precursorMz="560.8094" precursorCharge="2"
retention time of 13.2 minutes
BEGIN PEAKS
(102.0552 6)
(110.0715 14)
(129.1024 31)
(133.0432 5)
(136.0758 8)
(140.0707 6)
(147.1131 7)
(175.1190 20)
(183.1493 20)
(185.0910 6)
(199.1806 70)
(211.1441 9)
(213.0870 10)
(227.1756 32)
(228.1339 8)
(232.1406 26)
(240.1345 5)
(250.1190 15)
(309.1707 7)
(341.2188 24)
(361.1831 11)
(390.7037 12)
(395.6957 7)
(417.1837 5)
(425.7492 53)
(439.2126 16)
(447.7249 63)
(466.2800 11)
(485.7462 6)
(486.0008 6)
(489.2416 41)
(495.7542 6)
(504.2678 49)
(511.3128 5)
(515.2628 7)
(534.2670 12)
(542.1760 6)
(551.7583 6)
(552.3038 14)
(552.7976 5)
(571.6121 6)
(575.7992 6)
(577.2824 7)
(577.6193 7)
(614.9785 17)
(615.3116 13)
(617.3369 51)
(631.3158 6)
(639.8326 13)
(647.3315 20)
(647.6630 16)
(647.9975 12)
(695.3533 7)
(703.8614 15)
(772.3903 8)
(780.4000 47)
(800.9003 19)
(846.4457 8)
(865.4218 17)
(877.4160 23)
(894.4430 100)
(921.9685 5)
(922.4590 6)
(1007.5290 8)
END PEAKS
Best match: LLNYKQEGR
Confidence in the match: 99%
Other possibilities: none found
Elemental formula: C49H81N15O15
Calculated monoisotopic mass: 1119.6037 Da
Error: +0.5 ppm
Backbone bonds with an ion: 8 of 8
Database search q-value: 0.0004
Species: Homo sapiens
Observed mass: 1119.604 Da
Order taken from the database: none
Fragment assignments:
BEGIN PEAKS
(102.0552 6) (imm. E)
(110.0715 14) (?)
(129.1024 31) (?)
(133.0432 5) (?)
(136.0758 8) (imm. Y)
(140.0707 6) (?)
(147.1131 7) (?)
(175.1190 20) (y1)
(183.1493 20) (?)
(185.0910 6) (?)
(199.1806 70) (a2)
(211.1441 9) (?)
(213.0870 10) (?)
(227.1756 32) (b2)
(228.1339 8) (LN internal)
(232.1406 26) (y2)
(240.1345 5) (?)
(250.1190 15) (?)
(309.1707 7) (y5 2+)
(341.2188 24) (b3)
(361.1831 11) (y3)
(390.7037 12) (y6 2+)
(395.6957 7) (?)
(417.1837 5) (?)
(425.7492 53) (?)
(439.2126 16) (y7-NH3 2+)
(447.7249 63) (y7 2+)
(466.2800 11) (?)
(485.7462 6) (?)
(486.0008 6) (?)
(489.2416 41) (y4)
(495.7542 6) (y8-NH3 2+)
(504.2678 49) (y8 2+)
(511.3128 5) (?)
(515.2628 7) (?)
(534.2670 12) (NYKQ internal)
(542.1760 6) (?)
(551.7583 6) (?)
(552.3038 14) (?)
(552.7976 5) (?)
(571.6121 6) (?)
(575.7992 6) (?)
(577.2824 7) (?)
(577.6193 7) (?)
(614.9785 17) (?)
(615.3116 13) (?)
(617.3369 51) (y5)
(631.3158 6) (?)
(639.8326 13) (?)
(647.3315 20) (?)
(647.6630 16) (?)
(647.9975 12) (?)
(695.3533 7) (?)
(703.8614 15) (?)
(772.3903 8) (?)
(780.4000 47) (y6)
(800.9003 19) (?)
(846.4457 8) (?)
(865.4218 17) (?)
(877.4160 23) (y7-NH3)
(894.4430 100) (y7)
(921.9685 5) (?)
(922.4590 6) (?)
(1007.5290 8) (y8)
END PEAKS

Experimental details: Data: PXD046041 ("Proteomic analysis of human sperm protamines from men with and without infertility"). The biological material was derived from Homo sapiens. Recorded for this sample: material: sperm; extract: acid-extracted protamines, gel bands of protamine 1 and 2. Enzyme used for proteolysis: trypsin. Instrument = Orbitrap Fusion Lumos.